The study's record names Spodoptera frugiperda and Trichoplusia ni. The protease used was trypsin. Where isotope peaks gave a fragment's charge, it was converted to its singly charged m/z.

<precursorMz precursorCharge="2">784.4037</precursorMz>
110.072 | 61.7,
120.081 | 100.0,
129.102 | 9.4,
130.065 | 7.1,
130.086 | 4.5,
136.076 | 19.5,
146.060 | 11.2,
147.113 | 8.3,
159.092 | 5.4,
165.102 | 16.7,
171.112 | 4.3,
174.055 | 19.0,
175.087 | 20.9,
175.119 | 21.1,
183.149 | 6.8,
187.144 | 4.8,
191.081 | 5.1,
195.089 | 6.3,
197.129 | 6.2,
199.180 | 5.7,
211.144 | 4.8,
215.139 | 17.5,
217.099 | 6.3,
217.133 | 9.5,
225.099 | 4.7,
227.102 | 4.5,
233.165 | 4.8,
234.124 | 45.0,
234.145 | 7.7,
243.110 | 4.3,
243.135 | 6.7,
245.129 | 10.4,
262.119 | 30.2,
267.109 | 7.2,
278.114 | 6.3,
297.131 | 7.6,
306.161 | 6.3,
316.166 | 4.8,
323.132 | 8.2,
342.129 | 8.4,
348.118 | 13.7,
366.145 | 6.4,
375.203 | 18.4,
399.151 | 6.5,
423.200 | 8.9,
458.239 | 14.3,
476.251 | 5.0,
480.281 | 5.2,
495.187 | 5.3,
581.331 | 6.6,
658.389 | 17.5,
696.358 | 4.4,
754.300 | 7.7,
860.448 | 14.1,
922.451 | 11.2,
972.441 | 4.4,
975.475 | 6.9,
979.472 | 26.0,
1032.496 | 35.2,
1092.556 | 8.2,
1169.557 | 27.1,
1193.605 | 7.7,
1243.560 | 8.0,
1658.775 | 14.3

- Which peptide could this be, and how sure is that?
  1) NFLTIGPEDTFVSK (0.99)

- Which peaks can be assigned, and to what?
  147.113  y1
234.145  y2
480.281  y4
581.331  y5
696.358  y6
922.451  y8
979.472  y9
1092.556  y10
1193.605  y11
262.119  b2
375.203  b3
476.251  b4
129.102  y1-H2O
130.086  y1-NH3
458.239  b4-H2O
234.124  a2
342.129  int(PED)
399.151  int(GPED)
120.081  imm. F